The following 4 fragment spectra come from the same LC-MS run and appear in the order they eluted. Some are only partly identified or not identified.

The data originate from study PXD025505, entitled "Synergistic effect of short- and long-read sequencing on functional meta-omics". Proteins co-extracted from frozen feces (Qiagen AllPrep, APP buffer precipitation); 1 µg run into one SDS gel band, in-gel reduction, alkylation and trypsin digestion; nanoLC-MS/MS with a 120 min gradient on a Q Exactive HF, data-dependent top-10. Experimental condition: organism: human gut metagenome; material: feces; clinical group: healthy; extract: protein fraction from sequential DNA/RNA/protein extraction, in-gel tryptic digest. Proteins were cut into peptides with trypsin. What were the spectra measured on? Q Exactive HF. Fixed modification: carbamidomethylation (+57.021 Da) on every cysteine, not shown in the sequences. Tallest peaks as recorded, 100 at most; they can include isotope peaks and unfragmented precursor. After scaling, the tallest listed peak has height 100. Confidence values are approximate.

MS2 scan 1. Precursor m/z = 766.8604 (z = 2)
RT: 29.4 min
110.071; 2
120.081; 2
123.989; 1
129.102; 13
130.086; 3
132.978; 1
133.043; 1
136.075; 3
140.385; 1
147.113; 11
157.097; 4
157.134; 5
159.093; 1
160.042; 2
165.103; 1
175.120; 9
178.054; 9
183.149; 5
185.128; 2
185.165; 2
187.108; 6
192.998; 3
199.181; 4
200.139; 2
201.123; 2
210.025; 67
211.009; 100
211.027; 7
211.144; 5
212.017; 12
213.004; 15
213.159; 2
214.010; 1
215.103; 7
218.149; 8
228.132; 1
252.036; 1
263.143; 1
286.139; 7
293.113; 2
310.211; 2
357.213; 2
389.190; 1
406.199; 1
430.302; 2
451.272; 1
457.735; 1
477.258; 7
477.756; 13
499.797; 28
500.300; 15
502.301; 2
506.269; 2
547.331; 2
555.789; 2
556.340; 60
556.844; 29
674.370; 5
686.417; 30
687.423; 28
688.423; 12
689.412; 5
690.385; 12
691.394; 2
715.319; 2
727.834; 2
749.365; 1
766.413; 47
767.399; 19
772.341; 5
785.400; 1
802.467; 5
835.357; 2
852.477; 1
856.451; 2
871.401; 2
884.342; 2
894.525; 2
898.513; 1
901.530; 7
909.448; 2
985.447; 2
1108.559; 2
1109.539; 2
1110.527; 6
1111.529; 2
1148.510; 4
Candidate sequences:
1. VGEVYNVGGHNEMK 90%
Ions assigned:
110.071: imm H
129.102: a2
130.086: y1-NH3
136.075: imm Y
147.113: y1
157.097: b2
286.139: b3
389.190: y3-H2O
715.319: y6
772.341: y7
871.401: y8
985.447: y9
1148.510: y10

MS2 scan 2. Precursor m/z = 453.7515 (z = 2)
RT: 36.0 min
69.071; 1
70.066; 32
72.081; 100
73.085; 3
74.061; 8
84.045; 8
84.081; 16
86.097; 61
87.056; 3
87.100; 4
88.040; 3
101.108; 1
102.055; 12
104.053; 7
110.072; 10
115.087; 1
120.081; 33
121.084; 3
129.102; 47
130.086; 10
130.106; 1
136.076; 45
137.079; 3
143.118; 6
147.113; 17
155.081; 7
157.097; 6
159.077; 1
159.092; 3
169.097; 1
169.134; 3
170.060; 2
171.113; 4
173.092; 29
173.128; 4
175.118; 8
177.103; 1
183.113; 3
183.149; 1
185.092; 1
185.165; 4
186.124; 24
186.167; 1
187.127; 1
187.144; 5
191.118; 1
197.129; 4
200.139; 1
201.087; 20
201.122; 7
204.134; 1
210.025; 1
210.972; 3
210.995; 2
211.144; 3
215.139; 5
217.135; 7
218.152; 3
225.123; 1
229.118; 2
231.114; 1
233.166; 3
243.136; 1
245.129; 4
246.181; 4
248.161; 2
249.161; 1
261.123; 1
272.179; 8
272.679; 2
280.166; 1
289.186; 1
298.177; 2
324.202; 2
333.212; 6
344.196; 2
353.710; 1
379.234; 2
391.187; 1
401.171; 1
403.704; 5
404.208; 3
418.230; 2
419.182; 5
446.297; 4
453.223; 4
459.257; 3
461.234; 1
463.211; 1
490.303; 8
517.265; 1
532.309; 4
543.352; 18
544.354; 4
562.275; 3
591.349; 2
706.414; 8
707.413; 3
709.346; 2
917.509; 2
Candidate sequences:
1. AEYPLSVK 98%
Ions assigned:
70.066: imm P
72.081: imm V
73.085: imm V+i
84.045: imm E-H2O
84.081: imm K-NH3
86.097: imm L/I
87.100: imm L/I+i
101.108: imm K
102.055: imm E
129.102: y1-H2O
130.086: y1-NH3
130.106: y1-H2O+i
136.076: imm Y
137.079: imm Y+i
147.113: y1
173.092: a2
173.128: internal LS-CO
183.113: internal LS-H2O
183.149: internal PL-CO
201.087: b2
201.122: internal LS
211.144: internal PL
215.139: y4-NH3(2+)
246.181: y2
261.123: internal YP
272.179: y5(2+)
272.679: y5(2+)+i
280.166: internal PLS-H2O
298.177: internal PLS
333.212: y3
353.710: y6(2+)
418.230: y7(2+)
446.297: y4
543.352: y5
544.354: y5+i
706.414: y6
707.413: y6+i

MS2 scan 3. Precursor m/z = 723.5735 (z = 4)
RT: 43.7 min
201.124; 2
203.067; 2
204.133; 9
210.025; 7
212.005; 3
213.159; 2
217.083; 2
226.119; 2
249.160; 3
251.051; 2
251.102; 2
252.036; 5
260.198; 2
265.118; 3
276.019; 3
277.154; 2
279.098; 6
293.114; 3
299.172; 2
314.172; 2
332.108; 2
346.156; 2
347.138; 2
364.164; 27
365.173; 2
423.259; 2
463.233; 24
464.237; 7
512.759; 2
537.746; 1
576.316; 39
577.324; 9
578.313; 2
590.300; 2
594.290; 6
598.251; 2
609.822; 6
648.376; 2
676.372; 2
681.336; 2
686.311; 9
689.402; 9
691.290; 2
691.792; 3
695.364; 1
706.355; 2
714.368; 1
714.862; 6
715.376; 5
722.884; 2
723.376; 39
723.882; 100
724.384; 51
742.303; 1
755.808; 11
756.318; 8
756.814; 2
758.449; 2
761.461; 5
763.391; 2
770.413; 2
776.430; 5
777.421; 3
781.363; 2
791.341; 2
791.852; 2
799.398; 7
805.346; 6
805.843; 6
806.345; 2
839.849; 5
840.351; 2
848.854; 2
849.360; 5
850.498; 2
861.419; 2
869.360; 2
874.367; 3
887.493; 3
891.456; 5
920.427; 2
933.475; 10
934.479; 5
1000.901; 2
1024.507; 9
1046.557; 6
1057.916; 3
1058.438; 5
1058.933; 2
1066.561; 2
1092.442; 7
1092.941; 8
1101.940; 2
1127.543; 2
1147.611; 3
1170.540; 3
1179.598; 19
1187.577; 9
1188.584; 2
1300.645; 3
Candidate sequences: no reliable match

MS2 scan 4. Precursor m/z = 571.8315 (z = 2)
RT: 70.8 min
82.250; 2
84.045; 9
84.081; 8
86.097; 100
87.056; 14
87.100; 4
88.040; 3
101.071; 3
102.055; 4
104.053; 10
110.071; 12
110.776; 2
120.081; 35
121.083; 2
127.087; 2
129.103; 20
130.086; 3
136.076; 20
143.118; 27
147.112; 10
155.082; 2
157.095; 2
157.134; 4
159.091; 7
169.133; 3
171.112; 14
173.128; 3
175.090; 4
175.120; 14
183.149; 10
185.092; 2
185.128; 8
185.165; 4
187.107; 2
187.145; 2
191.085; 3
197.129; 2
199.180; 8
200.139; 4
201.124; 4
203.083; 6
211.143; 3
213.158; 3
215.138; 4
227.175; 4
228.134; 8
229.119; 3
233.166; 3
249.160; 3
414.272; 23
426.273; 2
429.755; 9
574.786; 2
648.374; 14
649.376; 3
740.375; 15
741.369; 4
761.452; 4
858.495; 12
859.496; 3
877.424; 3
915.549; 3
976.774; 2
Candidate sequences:
1. GINPISFPGLK 85%
2. none of these 15%
Ions assigned:
84.081: imm K-NH3
86.097: imm L/I
87.056: imm N
87.100: imm L/I+i
120.081: imm F
121.083: imm F+i
127.087: internal PG-CO
129.103: y1-H2O
130.086: y1-NH3
143.118: a2
147.112: y1
155.082: internal PG
171.112: b2
173.128: internal IS-CO
183.149: internal PI-CO
200.139: internal IN-CO
201.124: internal IS
211.143: internal PI
228.134: internal IN
414.272: y4
429.755: y8(2+)
648.374: y6
649.376: y6+i
761.452: y7
858.495: y8
859.496: y8+i